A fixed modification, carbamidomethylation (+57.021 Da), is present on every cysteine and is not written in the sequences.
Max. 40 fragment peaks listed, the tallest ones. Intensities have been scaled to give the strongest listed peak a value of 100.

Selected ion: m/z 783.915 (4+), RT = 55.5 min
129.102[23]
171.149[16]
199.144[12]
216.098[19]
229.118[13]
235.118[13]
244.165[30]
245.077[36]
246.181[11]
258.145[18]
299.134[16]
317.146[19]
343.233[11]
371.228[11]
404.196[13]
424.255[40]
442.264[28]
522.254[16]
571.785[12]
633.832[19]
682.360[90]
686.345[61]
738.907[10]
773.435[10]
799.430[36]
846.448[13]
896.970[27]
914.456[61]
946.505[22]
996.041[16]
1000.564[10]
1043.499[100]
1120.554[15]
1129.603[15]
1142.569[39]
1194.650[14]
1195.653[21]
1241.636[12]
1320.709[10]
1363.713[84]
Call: RIEESAIDEVVVTNTIPHEVQKLQCPK (0.99)
Theoretical neutral mass: 3131.6285 Da; Explained intensity: 83%; Protein match: Phosphoribosyl pyrophosphate synthase-associated protein 2 (PRPSAP2, O60256); Precursor neutral mass: 3131.631 Da; Order taken from the database: R1-A6, N14-T15, V20-Q21, K22-Q24, P26-K27
Ion assignments:
y1-H2O	129.10
internal VV-CO	171.15
internal VV	199.14
internal TN	216.10
internal ID	229.12
internal PH	235.12
y2	244.17
internal DE	245.08
internal TNT-H2O	299.13
internal TNT	317.15
y3	404.20
b9²⁺	522.25
b10²⁺	571.79
y10²⁺	633.83
y11²⁺	682.36
b6	686.35
y12²⁺	738.91
y6	773.44
b7	799.43
y14²⁺	846.45
y15²⁺	896.97
b8	914.46
y16²⁺	946.51
y17²⁺	996.04
y8	1000.56
b9	1043.50
y9	1129.60
b10	1142.57
b11	1241.64
y11	1363.71

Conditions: The sample was sourced from Homo sapiens. Sample details: clinical group: histologically normal; time: fetal; material: ovary; extract: basic reversed-phase peptide fractionation; method: basic reversed-phase fractionation, LTQ Orbitrap Elite; fraction: 12. Digestion: trypsin. Fragmentation: HCD.